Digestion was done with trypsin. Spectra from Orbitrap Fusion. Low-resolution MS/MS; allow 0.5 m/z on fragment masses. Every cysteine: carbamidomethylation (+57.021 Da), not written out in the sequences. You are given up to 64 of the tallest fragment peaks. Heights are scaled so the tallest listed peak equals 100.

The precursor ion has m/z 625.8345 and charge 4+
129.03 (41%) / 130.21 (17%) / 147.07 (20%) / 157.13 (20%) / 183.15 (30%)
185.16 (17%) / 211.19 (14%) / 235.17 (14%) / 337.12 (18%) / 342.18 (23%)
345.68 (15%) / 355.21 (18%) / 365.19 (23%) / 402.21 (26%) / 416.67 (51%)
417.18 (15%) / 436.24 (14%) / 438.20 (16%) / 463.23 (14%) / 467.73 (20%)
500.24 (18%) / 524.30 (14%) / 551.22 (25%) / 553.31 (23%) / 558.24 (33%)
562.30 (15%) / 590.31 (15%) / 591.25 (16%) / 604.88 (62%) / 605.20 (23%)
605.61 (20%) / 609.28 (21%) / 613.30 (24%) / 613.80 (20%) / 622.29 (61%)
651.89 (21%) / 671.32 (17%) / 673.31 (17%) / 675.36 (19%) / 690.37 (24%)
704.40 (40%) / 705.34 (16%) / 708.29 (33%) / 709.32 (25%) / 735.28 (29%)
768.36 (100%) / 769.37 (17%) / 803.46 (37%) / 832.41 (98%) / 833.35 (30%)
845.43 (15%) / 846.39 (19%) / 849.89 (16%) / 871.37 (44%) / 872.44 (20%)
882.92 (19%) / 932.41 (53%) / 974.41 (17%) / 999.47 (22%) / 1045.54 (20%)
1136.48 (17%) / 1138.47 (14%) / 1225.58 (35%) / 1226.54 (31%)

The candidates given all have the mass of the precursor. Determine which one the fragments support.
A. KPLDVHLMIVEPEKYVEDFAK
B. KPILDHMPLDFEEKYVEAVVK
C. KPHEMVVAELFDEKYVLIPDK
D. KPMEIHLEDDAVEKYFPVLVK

It's A: KPLDVHLMIVEPEKYVEDFAK.

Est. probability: 99%
Peaks accounted for: 871.37 [y7], 129.03 [y1-18], 803.46 [b7], 1225.58 [y10], 708.29 [y6], 1226.54 [y10 13C], 183.15 [y3^2+], 402.21 [b7^2+], 613.30 [y10^2+], 690.37 [b6], 365.19 [y3], 553.31 [b5], 999.47 [y8], 609.28 [y5], 872.44 [y7 13C], 147.07 [y1], 467.73 [b8^2+], 500.24 [y8^2+], 974.41 [y16^2+], 673.31 [b6-17], 591.25 [y5-18], 849.89 [y14^2+], 345.68 [b6^2+], 436.24 [b4-18 or y7^2+], 463.23 [y4-17], 524.30 [b9^2+]